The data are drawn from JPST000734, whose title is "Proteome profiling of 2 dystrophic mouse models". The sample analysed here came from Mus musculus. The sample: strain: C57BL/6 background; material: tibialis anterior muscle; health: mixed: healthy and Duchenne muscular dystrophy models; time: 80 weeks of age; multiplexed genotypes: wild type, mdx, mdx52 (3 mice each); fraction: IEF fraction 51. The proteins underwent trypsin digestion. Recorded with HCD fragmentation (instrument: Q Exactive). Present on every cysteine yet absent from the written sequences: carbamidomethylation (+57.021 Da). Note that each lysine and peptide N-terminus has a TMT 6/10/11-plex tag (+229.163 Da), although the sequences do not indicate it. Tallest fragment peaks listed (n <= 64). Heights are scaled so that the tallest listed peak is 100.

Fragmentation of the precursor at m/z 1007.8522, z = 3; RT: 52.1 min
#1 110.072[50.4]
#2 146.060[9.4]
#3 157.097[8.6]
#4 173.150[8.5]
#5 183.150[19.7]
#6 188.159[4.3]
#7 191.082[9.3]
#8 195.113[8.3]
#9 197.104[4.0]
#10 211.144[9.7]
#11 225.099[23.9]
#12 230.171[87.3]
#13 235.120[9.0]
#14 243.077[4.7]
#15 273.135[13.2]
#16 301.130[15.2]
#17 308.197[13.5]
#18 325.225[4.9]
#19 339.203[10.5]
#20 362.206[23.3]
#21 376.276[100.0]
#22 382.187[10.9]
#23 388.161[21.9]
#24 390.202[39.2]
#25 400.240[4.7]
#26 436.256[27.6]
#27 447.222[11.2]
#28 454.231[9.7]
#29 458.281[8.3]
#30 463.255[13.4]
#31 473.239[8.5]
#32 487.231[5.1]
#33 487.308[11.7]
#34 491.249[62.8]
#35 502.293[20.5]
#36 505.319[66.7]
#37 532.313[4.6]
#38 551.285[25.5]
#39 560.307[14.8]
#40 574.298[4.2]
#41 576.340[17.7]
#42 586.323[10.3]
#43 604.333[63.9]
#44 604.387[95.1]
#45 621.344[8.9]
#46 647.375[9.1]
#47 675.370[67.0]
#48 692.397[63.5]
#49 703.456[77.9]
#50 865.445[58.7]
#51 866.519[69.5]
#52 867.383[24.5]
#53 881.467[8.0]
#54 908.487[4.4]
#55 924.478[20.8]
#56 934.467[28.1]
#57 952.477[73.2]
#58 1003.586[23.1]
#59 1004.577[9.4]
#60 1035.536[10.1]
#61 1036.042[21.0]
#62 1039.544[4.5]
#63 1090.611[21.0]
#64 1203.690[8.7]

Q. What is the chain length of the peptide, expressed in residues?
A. The peptide has 23 residues.

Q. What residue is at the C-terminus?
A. Lysine [K].

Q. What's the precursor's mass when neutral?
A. Take the m/z, subtract 1.00728, multiply what remains by 3, and you get 3020.535 Da.

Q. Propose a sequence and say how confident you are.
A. CTLAW[+3.9949]SPPLQDGGSDISHYVVEK (fairly confident)

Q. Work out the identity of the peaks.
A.
376.276,y1
604.387,y3
230.171,cleaved tag
703.456,y4
952.477,b6
866.519,y5
675.370,b4
505.319,y2
604.333,b3
491.249,b2
865.445,b5
110.072,immonium H
390.202,b1
934.467,b6-H2O
436.256,int. PPLQ
551.285,int. PPLQD
225.099,int. SH
362.206,a1
1003.586,y6
388.161,int. SHY
1090.611,y7
1036.042,y17 2+ 13C
924.478,a6
502.293,y6 2+
183.150,int. PL-CO
576.340,a3
301.130,int. HY
308.197,int. PPL
463.255,a2
273.135,int. HY-CO
487.308,y2-H2O
339.203,int. PLQ
586.323,b3-H2O
1035.536,y17 2+
454.231,int. PLQD
211.144,int. PL
647.375,a4
1203.690,y8
473.239,b2-H2O
195.113,int. PP
487.231,int. SHYV
197.104,int. SH-CO